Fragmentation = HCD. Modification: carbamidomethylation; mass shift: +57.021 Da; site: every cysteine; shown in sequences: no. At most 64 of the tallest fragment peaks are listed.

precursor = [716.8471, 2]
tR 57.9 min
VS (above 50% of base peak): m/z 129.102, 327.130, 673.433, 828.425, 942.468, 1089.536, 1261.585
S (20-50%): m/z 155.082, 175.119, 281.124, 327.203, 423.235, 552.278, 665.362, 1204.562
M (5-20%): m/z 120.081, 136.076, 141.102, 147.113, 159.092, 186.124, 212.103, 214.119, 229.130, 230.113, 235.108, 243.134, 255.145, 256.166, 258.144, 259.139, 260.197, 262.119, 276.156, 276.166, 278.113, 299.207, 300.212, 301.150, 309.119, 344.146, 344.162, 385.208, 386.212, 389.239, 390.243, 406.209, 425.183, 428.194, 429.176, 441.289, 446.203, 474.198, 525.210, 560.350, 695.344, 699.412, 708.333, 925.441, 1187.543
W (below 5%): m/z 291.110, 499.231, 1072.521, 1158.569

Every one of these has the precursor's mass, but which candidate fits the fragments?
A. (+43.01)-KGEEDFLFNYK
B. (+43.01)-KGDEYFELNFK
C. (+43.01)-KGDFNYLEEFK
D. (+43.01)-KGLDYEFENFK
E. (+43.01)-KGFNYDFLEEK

C
Matches (b and y ions) = 4 for A, 6 for B, 9 for C, 4 for D and 6 for E.

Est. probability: 0.85
Identified fragments: 147.113 is y1 | 423.235 is y3 | 552.278 is y4 | 665.362 is y5 | 828.425 is y6 | 942.468 is y7 | 1089.536 is y8 | 1204.562 is y9 | 1261.585 is y10 | 229.130 is b2 | 344.162 is b3 | 129.102 is y1-H2O | 406.209 is y3-NH3 | 925.441 is y7-NH3 | 1072.521 is y8-NH3 | 1187.543 is y9-NH3 | 212.103 is b2-NH3 | 327.130 is b3-NH3 | 474.198 is b4-NH3 | 708.333 is precursor-NH3^2+ | 262.119 is internal FN | 425.183 is internal FNY | 120.081 is immonium F | 136.076 is immonium Y